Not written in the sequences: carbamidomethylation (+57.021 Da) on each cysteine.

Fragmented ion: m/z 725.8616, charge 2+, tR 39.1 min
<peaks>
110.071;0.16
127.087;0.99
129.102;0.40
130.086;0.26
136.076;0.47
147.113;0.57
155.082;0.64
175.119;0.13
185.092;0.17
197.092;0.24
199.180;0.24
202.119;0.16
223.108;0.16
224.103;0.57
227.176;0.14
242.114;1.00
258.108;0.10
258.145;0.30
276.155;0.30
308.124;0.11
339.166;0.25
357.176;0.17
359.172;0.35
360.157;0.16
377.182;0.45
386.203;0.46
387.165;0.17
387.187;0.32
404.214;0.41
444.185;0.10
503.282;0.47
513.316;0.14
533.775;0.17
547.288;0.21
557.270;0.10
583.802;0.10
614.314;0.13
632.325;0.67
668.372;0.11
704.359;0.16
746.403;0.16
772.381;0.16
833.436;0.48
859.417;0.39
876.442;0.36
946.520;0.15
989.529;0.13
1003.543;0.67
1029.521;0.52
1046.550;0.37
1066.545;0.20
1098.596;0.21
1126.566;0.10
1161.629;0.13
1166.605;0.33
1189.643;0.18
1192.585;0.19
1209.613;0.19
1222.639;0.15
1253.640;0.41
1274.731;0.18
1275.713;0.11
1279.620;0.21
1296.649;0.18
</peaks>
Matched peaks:
147.113 y1 +K
276.155 y2 +E
404.214 y3 +Q
503.282 y4 +V
632.325 y5 +E
876.442 y7 +SR(+0.98)
989.529 y8 +L
1046.550 y9 +G
1209.613 y10 +Y
1296.649 y11 +S
155.082 b2 +GP
242.114 b3 +S
129.102 y1-18
130.086 y1-17
258.145 y2-18
386.203 y3-18
387.187 y3-17
614.314 y5-18
772.381 y6-17
859.417 y7-17
1029.521 y9-17
1192.585 y10-17
1279.620 y11-17
224.103 b3-18
387.165 b4-18
444.185 b5-18
557.270 b6-18
127.087 a2
185.092 internal PS
258.108 internal QE
308.124 internal SYG
339.166 internal EVQ-18
357.176 internal EVQ
136.076 imm Y
Proposed sequence: GPSYGLSR(+0.98)EVQEK
Estimated confidence: 99%
Calculated mass: 1449.7100 Da
Share of listed intensity explained: 64%
Backbone bonds with an ion: 10 of 12
Protein: Transgelin-3 (TAGLN3, Q9UI15)
Protein's organism: Homo sapiens

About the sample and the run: Taxonomy: Homo sapiens. Recorded for this sample: clinical group: histologically normal; time: adult; material: retina; extract: basic reversed-phase peptide fractionation; method: basic reversed-phase fractionation, LTQ Orbitrap Elite; fraction: 20. The proteins had been digested by trypsin. Fragmentation method: HCD.